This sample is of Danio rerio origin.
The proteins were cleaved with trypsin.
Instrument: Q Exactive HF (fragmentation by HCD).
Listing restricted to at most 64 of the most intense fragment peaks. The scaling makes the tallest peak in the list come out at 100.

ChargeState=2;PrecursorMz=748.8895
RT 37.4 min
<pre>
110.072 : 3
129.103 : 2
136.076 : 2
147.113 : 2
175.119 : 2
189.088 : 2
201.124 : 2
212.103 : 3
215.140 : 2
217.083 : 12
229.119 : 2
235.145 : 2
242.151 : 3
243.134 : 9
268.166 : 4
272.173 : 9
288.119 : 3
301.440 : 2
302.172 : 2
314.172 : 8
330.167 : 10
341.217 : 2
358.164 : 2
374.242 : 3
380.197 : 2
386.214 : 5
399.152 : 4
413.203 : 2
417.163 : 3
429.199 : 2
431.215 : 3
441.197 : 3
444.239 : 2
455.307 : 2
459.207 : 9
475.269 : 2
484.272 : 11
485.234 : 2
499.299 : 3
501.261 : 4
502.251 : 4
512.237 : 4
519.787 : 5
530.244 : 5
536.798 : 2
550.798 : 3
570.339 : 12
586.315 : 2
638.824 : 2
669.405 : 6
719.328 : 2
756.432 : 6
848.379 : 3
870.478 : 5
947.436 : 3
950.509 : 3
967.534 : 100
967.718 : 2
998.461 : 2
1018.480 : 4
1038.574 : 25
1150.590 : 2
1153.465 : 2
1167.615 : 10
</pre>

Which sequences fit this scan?
TDLEAPNSVALNPR (0.99)

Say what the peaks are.
ion	m/z
y_1	175.12
a_2	189.09
internal DL-CO	201.12
internal PN	212.10
internal LE-CO	215.14
b_2	217.08
internal DL	229.12
internal LE	243.13
y_2	272.17
a_3	302.17
internal LEA	314.17
b_3	330.17
internal DLE	358.16
y_3	386.21
internal DLEA	429.20
a_4	431.22
b_4-H2O	441.20
b_4	459.21
y_9-H2O²⁺	475.27
y_9²⁺	484.27
y_4	499.30
a_5	502.25
b_5-H2O	512.24
y_10²⁺	519.79
b_5	530.24
y_5	570.34
y_6	669.41
y_7	756.43
y_8	870.48
y_9-NH3	950.51
y_9	967.53
y_10	1038.57
y_11-NH3	1150.59
y_11	1167.62

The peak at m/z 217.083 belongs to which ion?
The peak at m/z 217.083 is assigned to b_2, which represents the first 2 residues (TD), charge 1+.